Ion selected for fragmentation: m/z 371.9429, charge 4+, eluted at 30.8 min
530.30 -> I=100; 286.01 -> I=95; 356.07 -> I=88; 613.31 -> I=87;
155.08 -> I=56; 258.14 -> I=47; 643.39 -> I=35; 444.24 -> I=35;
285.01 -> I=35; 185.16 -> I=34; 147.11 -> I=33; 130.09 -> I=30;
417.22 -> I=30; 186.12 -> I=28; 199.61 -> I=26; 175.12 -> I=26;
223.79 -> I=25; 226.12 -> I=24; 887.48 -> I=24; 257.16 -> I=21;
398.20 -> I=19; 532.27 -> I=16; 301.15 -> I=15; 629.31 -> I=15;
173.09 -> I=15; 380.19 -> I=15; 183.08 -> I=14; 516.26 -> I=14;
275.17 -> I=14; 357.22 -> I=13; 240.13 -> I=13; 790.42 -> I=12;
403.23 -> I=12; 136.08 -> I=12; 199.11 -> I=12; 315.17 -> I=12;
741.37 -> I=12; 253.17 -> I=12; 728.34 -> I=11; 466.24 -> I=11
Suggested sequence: EAPGKDPFRPDQK
Chance of being right: 0.90
Formula: C65H101N19O21
Bond coverage: 4 of 12
From protein: Zeta-carotene desaturase (KK1_007127, A0A151U5C7)
Position in protein: 493-505
Species: Cajanus cajan
Measured neutral mass: 1483.742 Da
Residues the ladder does not order: E1-D6, F8-D11
Peak identities:
530.30 -> I=100 (none); 286.01 -> I=95 (none); 356.07 -> I=88 (none); 613.31 -> I=87 (none);
155.08 -> I=56 (none); 258.14 -> I=47 (y2-NH3); 643.39 -> I=35 (none); 444.24 -> I=35 (y7^2);
285.01 -> I=35 (none); 185.16 -> I=34 (none); 147.11 -> I=33 (y1); 130.09 -> I=30 (y1-NH3);
417.22 -> I=30 (none); 186.12 -> I=28 (none); 199.61 -> I=26 (none); 175.12 -> I=26 (none);
223.79 -> I=25 (none); 226.12 -> I=24 (none); 887.48 -> I=24 (y7); 257.16 -> I=21 (y2-H2O);
398.20 -> I=19 (none); 532.27 -> I=16 (none); 301.15 -> I=15 (none); 629.31 -> I=15 (none);
173.09 -> I=15 (a2); 380.19 -> I=15 (none); 183.08 -> I=14 (b2-H2O); 516.26 -> I=14 (none);
275.17 -> I=14 (y2); 357.22 -> I=13 (none); 240.13 -> I=13 (none); 790.42 -> I=12 (y6);
403.23 -> I=12 (none); 136.08 -> I=12 (none); 199.11 -> I=12 (none); 315.17 -> I=12 (none);
741.37 -> I=12 (none); 253.17 -> I=12 (none); 728.34 -> I=11 (none); 466.24 -> I=11 (none)

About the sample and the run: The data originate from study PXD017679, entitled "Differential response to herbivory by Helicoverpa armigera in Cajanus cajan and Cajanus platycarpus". Organism(s): Cajanus cajan. Experimental condition: material: leaf. The digesting enzyme was trypsin. The experiment used Q Exactive HF as its mass spectrometer.